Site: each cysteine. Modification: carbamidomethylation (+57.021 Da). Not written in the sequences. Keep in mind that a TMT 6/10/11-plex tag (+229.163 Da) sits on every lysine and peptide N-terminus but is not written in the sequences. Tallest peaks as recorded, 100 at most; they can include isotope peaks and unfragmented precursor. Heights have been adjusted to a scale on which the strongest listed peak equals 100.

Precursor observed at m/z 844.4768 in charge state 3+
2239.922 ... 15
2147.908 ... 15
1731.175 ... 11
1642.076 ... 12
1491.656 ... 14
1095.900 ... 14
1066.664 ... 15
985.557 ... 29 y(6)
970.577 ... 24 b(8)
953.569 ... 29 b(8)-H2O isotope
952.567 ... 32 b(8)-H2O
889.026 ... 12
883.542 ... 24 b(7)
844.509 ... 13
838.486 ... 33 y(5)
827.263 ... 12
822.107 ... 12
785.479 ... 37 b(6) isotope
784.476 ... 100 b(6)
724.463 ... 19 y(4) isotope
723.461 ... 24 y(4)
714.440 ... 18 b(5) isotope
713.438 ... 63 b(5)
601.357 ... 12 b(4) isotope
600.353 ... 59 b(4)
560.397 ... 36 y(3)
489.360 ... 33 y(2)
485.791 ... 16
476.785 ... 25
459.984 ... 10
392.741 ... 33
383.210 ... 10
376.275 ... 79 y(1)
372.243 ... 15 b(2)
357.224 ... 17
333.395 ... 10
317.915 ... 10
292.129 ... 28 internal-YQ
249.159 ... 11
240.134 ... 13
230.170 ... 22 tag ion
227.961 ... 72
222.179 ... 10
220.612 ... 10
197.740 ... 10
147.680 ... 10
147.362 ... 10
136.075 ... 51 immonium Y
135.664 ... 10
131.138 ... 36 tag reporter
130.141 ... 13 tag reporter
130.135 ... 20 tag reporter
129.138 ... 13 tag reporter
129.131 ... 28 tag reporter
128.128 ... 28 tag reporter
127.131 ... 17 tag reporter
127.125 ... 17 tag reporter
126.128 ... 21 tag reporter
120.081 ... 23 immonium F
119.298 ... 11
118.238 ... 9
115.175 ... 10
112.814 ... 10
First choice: AALDLAVSLYQATFDYAIK
ID confidence: 0.99
Modified residues: only the fixed ones; Elemental formula: C113[13C]8H189N23[15N]2O33; Theoretical neutral mass: 2530.4089 Da; Precursor mass error: -0.1 ppm; Matched intensity: 68%; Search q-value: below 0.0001; Stretches of unproven order: A1-A2, L3-D4, L9-T13

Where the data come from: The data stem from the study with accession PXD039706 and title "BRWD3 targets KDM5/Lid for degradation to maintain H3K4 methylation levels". The material is from Drosophila melanogaster. Sample conditions: material: embryos; time: 18-24 h after egg laying; extract: anti-HA immunoprecipitation; mixed conditions: BRWD3-HA IP and Oregon-R control IP, 3 replicates each. Protease used: trypsin. Measured on Orbitrap Fusion (HCD).